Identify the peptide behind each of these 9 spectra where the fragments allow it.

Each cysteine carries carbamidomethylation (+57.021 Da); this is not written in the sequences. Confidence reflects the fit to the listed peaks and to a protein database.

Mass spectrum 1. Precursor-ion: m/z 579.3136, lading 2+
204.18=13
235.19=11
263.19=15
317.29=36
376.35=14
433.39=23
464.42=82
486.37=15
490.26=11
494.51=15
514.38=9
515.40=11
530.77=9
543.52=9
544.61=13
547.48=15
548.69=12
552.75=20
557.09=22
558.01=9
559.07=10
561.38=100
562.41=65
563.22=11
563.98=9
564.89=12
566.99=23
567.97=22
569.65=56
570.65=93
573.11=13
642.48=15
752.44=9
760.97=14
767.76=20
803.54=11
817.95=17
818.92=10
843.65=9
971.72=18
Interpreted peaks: no assignments
Candidates: no reliable match

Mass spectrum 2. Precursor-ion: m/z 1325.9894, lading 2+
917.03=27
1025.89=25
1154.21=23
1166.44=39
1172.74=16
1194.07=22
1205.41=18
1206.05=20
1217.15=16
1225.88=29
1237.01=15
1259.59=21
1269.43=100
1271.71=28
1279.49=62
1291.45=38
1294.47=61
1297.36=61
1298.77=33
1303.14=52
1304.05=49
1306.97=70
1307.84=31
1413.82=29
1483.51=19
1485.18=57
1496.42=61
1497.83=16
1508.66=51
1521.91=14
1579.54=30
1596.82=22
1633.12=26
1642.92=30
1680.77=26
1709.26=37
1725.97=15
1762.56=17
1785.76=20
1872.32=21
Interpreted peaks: no assignments
Candidates: not identified

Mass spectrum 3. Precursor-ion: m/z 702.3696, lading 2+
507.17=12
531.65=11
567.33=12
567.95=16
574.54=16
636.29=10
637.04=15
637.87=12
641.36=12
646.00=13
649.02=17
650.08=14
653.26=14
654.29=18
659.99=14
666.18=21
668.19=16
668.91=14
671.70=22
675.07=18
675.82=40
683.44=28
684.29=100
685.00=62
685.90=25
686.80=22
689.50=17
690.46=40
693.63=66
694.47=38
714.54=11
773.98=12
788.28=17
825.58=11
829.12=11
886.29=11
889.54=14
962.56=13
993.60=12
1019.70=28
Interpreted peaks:
693.63  parent-H2O++
Candidates: {"SLAISTHASQFGGK": "30%"}

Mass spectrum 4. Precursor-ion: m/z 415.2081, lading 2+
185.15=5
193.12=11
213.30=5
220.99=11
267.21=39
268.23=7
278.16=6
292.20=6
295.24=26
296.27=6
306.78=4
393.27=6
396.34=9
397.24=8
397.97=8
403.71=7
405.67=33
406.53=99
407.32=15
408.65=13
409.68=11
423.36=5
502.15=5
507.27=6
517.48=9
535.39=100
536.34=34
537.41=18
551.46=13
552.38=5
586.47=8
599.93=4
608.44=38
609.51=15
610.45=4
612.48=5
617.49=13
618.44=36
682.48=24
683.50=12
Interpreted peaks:
267.21  a2
295.24  b2
396.34  a3
406.53  parent-H2O++
507.27  b4-H2O
535.39  y5
536.34  y5 isotope
612.48  b5
682.48  y6
Candidates: {"FFETSAK": "90%"}
Explained intensity: 50%; Cleavages seen: 3 of 6

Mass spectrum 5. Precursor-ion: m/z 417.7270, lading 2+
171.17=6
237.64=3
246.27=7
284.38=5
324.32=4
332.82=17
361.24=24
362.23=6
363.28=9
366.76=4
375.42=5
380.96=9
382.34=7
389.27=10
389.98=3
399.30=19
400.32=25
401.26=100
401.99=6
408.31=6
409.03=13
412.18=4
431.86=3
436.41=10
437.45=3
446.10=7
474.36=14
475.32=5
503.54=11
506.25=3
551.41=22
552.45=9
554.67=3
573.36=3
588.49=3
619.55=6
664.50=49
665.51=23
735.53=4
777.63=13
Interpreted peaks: no assignments
Candidates: unassigned

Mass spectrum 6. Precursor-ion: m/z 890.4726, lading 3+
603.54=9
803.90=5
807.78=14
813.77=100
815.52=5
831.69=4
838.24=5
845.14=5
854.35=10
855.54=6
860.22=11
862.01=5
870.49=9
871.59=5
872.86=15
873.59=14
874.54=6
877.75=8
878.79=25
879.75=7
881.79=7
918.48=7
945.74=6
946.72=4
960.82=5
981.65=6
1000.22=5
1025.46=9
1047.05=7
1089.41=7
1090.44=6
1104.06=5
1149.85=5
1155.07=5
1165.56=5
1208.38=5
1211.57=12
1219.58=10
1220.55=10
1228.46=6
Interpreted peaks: no assignments
Candidates: not identified

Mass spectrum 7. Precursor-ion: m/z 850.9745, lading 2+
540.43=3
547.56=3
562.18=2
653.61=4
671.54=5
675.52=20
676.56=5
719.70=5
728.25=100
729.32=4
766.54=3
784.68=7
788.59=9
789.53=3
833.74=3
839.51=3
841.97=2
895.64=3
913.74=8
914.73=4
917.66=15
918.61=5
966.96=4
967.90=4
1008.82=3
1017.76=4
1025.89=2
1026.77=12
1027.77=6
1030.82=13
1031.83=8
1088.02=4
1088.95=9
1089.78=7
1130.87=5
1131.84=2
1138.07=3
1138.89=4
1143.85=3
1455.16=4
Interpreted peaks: no assignments
Candidates: unidentified

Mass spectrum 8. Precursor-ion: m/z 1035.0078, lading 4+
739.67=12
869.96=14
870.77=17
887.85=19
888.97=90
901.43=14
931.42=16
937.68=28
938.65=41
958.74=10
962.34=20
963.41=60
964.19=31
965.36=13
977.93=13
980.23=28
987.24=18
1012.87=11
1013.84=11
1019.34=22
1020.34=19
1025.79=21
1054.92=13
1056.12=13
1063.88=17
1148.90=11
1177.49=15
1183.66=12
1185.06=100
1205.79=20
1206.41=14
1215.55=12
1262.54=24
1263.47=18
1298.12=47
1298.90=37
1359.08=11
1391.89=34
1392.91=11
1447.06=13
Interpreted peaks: no assignments
Candidates: no reliable match

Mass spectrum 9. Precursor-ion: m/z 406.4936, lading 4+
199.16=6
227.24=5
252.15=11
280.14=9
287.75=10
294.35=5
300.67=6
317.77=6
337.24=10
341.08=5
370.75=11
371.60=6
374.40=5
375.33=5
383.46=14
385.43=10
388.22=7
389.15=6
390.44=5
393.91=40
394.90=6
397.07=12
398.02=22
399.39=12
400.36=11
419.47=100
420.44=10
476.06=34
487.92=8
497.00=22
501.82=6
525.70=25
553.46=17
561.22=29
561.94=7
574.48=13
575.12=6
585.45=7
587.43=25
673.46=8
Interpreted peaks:
252.15  b4++
280.14  y8+++
287.75  b5++
337.24  b6++
370.75  y7++
375.33  b3
393.91  b7++
419.47  y8++
476.06  y9++
525.70  y10++
561.22  y11++
673.46  b6
Candidates: {"RM[Oxidation]AQAVLPIIKPGGR": "85%"}
Explained intensity: 52%; Cleavages seen: 6 of 14

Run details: This one is from Selaginella moellendorffii. The peptides result from digestion with trypsin. Instrument = Orbitrap Fusion Lumos. Fragment masses are of low resolution, good to about 0.5 m/z.